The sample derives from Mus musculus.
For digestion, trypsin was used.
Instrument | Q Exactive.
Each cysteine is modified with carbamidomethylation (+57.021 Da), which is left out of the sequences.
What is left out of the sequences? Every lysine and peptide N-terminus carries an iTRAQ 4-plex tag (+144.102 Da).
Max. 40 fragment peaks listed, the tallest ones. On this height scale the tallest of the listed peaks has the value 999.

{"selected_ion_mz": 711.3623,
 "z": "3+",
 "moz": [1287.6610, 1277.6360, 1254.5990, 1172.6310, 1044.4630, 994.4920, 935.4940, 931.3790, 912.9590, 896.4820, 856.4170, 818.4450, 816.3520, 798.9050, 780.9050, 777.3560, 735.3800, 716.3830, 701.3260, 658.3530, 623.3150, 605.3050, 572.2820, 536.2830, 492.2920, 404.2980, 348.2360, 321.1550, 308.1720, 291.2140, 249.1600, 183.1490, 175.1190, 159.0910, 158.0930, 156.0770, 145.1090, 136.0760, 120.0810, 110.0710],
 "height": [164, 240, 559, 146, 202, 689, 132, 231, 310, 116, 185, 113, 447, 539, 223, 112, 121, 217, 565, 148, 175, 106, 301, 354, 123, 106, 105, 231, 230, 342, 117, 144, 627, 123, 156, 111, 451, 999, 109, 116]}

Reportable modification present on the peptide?
Modifications to report: none.

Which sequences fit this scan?
YLDSVRPLLDDEAYYR
ID confidence: 99%
Competing matches: none close

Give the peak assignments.
175.1190 y1
572.2820 y4
701.3260 y5
816.3520 y6
931.3790 y7
1044.4630 y8
1254.5990 y10
798.9050 y13^2
856.4170 y14^2
912.9590 y15^2
308.1720 b1
536.2830 b3
623.3150 b4
716.3830 b11^2
780.9050 b12^2
158.0930 y1-17
321.1550 y2-17
605.3050 b4-18
136.0760 imm Y
145.1090 cleaved tag

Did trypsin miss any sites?
Missed sites: 0.